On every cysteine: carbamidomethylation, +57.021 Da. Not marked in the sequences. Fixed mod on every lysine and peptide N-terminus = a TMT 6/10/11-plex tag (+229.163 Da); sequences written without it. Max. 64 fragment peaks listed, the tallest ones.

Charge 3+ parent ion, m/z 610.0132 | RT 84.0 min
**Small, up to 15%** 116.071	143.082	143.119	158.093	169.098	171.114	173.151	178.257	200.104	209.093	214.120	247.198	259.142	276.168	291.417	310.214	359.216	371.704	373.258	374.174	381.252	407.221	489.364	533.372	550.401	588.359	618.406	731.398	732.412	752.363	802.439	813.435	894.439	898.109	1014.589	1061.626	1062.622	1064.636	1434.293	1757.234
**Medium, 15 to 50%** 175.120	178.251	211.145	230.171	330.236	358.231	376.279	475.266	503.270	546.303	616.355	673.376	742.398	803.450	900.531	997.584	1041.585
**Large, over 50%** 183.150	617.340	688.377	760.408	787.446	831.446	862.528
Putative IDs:
1. ESGLGSAPIVAAAAQTR: 0.99
Calculated mass: 1827.0053 Da | Precursor mass error: +6.8 ppm | Intensity explained: 72% | Bond coverage: 14 of 16 | From protein: Amino acid carrier protein (Dhaf_4884, B8G0E2) | Position in protein: 274-290 | Specificity: one end was not made by the enzyme | Order not shown by the fragments: S2-G3, A14-Q15
Peak identities:
b7+: 831.446
y7+: 688.377
b6+: 760.408
y8+: 787.446
internal PI-CO: 183.150
y6+: 617.340
b6-H2O+: 742.398
internal PI: 211.145
tag ion: 230.171
b3+: 503.270
b5+: 673.376
y10+: 997.584
y5+: 546.303
b4+: 616.355
a7+: 803.450
y9+: 900.531
y4+: 475.266
y1+: 175.120
b9+: 1041.585
a6+: 732.412
b7-H2O+: 813.435
internal PIV: 310.214
internal GL: 171.114
b1+: 359.216
a4+: 588.359
y2+: 276.168
internal AQ: 200.104
y1-NH3+: 158.093
internal AA: 143.082
internal AAA: 214.120
internal APIV: 381.252
y2-NH3+: 259.142
internal AP: 169.098
internal GL-CO: 143.119

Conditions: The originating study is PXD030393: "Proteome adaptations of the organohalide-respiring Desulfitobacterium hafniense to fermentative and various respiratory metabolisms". Sample species: Desulfitobacterium hafniense DCB-2. The sample: strain: DCB-2; material: cells; extract: OFF-Gel peptide fraction; fraction: 08. Digestion of the proteins employed trypsin. The instrument was Orbitrap Fusion Lumos, and the fragmentation method was HCD.